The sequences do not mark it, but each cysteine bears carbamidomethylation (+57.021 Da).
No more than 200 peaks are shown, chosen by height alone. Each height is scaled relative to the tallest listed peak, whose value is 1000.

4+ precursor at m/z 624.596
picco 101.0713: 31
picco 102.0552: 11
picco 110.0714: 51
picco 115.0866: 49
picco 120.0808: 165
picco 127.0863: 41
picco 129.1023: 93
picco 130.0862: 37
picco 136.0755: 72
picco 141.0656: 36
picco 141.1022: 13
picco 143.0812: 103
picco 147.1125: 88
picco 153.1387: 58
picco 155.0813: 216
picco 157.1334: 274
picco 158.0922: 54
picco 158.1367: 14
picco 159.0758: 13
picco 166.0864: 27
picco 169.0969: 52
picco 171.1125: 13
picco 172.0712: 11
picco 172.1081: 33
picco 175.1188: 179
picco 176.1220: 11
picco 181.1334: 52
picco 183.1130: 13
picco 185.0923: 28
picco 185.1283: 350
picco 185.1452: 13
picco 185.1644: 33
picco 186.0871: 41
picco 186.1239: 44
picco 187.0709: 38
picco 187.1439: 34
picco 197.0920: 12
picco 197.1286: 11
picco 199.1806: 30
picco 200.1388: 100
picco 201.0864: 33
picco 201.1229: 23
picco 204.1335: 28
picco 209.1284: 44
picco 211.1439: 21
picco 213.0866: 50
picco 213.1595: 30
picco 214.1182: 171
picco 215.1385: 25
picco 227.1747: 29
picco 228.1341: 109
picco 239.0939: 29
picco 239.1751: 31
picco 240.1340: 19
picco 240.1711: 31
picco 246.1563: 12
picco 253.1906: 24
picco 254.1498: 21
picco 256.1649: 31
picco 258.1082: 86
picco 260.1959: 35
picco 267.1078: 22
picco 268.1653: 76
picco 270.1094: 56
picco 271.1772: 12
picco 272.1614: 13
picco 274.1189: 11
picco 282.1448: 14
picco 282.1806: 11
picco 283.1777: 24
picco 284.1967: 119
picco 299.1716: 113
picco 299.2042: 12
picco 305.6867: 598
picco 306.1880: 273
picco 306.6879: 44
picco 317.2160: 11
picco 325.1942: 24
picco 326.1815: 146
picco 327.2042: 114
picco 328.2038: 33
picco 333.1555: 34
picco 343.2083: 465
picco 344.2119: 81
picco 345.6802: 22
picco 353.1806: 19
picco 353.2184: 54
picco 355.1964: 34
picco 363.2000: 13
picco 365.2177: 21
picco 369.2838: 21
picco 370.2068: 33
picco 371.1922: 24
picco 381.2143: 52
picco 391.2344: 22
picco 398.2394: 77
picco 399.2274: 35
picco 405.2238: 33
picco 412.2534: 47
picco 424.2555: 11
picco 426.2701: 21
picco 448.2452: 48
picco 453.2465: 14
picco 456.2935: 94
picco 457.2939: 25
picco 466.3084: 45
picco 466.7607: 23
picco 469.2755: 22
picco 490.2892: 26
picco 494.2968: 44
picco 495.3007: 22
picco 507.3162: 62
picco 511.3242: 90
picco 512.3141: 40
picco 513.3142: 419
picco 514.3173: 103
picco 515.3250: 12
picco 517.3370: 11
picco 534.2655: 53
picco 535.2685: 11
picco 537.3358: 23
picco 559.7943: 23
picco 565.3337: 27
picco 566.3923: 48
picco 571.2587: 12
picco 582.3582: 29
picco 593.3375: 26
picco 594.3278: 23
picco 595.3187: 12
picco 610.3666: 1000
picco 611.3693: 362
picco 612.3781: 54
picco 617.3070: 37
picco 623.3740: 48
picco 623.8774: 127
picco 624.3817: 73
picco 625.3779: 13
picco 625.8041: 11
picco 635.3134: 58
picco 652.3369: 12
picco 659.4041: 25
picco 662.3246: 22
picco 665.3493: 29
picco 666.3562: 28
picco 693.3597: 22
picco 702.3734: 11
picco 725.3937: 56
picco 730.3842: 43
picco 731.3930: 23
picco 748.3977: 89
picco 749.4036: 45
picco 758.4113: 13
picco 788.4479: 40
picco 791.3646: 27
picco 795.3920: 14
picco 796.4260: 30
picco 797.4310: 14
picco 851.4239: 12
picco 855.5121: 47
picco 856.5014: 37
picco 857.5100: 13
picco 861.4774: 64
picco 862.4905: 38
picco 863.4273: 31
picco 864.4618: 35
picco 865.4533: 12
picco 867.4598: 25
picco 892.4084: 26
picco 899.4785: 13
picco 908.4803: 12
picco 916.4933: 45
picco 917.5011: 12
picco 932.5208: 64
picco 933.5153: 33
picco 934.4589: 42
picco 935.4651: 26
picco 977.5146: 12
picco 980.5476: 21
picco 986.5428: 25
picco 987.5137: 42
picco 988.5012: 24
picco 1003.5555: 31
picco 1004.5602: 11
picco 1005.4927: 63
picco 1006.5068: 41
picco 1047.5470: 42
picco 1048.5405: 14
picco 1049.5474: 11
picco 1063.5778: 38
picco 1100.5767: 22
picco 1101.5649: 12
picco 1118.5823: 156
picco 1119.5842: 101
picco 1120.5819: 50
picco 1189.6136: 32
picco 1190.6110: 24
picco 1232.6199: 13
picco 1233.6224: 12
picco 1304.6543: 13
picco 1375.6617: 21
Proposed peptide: ALVNLAADPGLHETLLAADPGLPAR
ID confidence: 0.99
Other contenders: none found
Elemental formula: C111H183N31O34; Monoisotopic mass: 2494.3544 Da; Backbone bonds with an ion: 15 of 24; Measured neutral mass: 2494.355 Da; Order not shown by the fragments: A1-L2, A7-L15
Fragment assignments:
- imm E, 102.0552
- imm H, 110.0714
- internal AA-CO, 115.0866
- internal PG-CO, 127.0863
- internal PA-CO, 141.1022
- internal AA, 143.0812
- internal PG, 155.0813
- a2, 157.1334
- y1-NH3, 158.0922
- a2 13C, 158.1367
- internal AD-CO, 159.0758
- internal PA, 169.0969
- internal GL, 171.1125
- y3++, 172.1081
- y1, 175.1188
- y1 13C, 176.1220
- internal DP-CO, 185.0923
- b2, 185.1283
- internal LV-CO, 185.1644
- internal VN-CO, 186.1239
- internal AD, 187.0709
- internal TL-CO, 187.1439
- internal TL-H2O, 197.1286
- internal LL-CO, 199.1806
- internal NL-CO, 200.1388
- internal LP, 211.1439
- internal DP, 213.0866
- internal LV, 213.1595
- internal VN, 214.1182
- internal TL, 215.1385
- internal LL, 227.1747
- internal NL, 228.1341
- y2, 246.1563
- internal LAA, 256.1649
- internal AAD, 258.1082
- internal HE, 267.1078
- internal PGL, 268.1653
- internal DPG, 270.1094
- internal LPA, 282.1806
- b3, 284.1967
- internal NLA, 299.1716
- y6++, 305.6867
- y6++ 13C, 306.1880
- y6++ 13C2, 306.6879
- y3-NH3, 326.1815
- internal LVN, 327.2042
- y3, 343.2083
- y3 13C, 344.2119
- y7++, 363.2000
- internal PGLP, 365.2177
- internal NLAA, 370.2068
- internal LAAD, 371.1922
- b4-NH3, 381.2143
- b4, 398.2394
- internal PGLH, 405.2238
- y4, 456.2935
- y4 13C, 457.2939
- b5-NH3, 494.2968
- b5-NH3 13C, 495.3007
- b5, 511.3242
- y5, 513.3142
- y5 13C, 514.3173
- y5 13C2, 515.3250
- internal PGLHE, 534.2655
- internal PGLHE 13C, 535.2685
- b6-NH3, 565.3337
- b6, 582.3582
- y6-NH3, 593.3375
- y6, 610.3666
- y6 13C, 611.3693
- y6 13C2, 612.3781
- internal PGLHET, 635.3134
- b14-NH3++, 693.3597
- y7, 725.3937
- b15++, 758.4113
- y8, 796.4260
- y8 13C, 797.4310
- y9, 867.4598
- y10, 980.5476

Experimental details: Sample organism: Homo sapiens. Ions fragmented via HCD.